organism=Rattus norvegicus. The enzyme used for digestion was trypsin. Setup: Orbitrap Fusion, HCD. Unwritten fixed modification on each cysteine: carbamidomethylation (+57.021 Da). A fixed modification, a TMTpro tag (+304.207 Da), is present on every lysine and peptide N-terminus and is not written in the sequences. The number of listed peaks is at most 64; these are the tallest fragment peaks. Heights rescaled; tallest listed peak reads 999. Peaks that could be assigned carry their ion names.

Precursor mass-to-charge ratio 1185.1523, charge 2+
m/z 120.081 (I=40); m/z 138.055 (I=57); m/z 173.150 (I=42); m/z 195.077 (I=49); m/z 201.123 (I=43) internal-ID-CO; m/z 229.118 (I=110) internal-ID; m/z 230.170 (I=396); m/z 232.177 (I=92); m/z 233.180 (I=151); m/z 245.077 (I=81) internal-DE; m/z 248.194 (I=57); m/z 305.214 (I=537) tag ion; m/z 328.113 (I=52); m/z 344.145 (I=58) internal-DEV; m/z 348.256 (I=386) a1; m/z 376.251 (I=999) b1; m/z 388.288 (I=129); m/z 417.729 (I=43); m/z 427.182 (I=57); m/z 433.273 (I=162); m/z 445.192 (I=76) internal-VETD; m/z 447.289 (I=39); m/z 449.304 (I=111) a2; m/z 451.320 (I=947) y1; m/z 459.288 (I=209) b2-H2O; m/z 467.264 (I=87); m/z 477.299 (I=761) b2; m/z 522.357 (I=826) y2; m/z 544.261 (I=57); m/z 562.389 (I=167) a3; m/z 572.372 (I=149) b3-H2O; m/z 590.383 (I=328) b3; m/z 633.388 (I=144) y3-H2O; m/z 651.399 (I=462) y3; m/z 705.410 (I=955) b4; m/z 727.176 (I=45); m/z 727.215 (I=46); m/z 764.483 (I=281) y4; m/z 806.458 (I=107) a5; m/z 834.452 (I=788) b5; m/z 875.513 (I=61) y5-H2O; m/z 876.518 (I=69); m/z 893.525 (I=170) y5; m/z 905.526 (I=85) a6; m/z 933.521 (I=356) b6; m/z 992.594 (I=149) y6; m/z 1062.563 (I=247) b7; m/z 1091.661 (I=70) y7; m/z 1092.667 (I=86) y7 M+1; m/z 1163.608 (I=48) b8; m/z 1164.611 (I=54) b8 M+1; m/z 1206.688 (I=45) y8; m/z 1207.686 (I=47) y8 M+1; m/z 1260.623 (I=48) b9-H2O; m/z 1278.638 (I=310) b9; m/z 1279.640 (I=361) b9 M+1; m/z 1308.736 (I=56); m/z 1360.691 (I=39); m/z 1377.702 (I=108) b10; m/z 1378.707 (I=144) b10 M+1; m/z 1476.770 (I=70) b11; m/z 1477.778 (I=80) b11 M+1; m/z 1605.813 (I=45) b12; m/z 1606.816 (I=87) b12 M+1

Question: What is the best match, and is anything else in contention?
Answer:
  ATIDEVETDVVEIEAK	0.99

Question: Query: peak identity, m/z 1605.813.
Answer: That's b12 at m/z 1605.813, in other words the first 12 residues (ATIDEVETDVVE), charge 1+.

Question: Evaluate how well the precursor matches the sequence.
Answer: We calculate m/z 1185.1508, so the error is +1.3 ppm.

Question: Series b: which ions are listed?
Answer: b1, b2, b3, b4, b5, b6, b7, b8, b9, b10, b11 and b12.